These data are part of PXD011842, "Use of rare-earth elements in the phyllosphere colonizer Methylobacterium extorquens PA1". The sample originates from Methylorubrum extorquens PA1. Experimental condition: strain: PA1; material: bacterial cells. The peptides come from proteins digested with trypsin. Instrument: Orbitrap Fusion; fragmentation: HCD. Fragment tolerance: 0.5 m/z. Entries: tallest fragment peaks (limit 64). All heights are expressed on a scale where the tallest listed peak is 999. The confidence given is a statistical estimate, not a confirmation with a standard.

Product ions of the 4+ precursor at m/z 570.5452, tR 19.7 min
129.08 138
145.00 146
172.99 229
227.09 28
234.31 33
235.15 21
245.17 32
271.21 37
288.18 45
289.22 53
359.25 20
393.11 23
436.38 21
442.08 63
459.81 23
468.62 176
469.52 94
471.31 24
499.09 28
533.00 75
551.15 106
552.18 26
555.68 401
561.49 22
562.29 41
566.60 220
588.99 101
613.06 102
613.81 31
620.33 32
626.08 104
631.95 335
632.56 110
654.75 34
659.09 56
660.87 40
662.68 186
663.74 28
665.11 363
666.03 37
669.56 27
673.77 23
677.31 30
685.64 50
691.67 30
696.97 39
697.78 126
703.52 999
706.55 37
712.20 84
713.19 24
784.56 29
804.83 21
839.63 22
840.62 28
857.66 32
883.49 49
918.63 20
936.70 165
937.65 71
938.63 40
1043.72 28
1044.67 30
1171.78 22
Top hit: [Carbamyl]-EDVERGQVVC[Carbamidomethyl]KPGSVKPHSK (prob. 80%)
Measured neutral mass: 2278.152 Da
Ion assignments: 234.31 (y_2 +SK) | 468.62 (y_4 +PH) | 839.63 (y_8) | 936.70 (y_9 +P) | 533.00 (y_10²⁺ +K) | 613.06 (y_11²⁺ +C[Carbamidomethyl]) | 662.68 (y_12²⁺ +V) | 804.83 (y_15²⁺ +GQV) | 588.99 (y_16³⁺ +R) | 631.95 (y_17³⁺ +E) | 665.11 (y_18³⁺ +V) | 703.52 (y_19³⁺ +D) | 172.99 (b_1 +[Carbamyl]-E) | 288.18 (b_2 +D) | 857.66 (b_7) | 918.63 (y_9-H2O) | 359.25 (a_3) | 145.00 (a_1 or b_2²⁺) | 937.65 (y_9+i)